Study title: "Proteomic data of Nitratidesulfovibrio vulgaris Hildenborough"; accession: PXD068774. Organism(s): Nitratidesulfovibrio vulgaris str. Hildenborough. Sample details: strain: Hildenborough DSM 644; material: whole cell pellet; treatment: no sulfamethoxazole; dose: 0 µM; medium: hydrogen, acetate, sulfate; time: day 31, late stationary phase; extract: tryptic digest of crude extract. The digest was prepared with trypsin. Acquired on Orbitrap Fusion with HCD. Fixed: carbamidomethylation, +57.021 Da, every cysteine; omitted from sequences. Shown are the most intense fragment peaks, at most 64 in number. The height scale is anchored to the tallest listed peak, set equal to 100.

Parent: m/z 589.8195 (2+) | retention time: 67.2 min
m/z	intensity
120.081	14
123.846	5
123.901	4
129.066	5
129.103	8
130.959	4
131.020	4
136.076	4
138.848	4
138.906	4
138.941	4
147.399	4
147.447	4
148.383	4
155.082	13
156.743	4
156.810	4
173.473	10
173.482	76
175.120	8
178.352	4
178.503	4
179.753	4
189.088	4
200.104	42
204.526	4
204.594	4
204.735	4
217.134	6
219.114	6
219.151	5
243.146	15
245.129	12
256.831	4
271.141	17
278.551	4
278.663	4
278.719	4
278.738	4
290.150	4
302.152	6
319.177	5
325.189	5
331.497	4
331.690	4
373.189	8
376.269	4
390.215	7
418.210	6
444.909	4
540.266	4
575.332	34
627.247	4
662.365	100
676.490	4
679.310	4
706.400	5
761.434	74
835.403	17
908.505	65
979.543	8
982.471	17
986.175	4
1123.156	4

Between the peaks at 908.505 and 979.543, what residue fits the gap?
Gap of 71.038 observed, consistent with residue mass 71.037 for alanine (A).

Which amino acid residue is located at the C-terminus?
Arginine, i.e. R.

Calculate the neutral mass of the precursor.
1177.624 Da, which is the difference m/z − 1.00728 multiplied by 2.

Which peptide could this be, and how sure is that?
1) AGAAFVSPFVGR, almost certain, 99%

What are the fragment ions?
120.081 (imm. F), 129.066 (b2), 175.120 (y1), 200.104 (b3), 217.134 (internal PF-28), 219.114 (internal AF), 243.146 (a4), 245.129 (internal PF), 271.141 (b4), 290.150 (internal AAF), 331.690 (y6^2), 390.215 (a5), 418.210 (b5), 575.332 (y5), 662.365 (y6), 761.434 (y7), 908.505 (y8), 979.543 (y9)

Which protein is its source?
Transaldolase, putative (DVU_1658, Q72BH8), residues 121 to 132.

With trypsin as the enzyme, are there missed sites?
Missed cleavages: none.

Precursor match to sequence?
The expected m/z is 589.8195, making the error 0.0 ppm.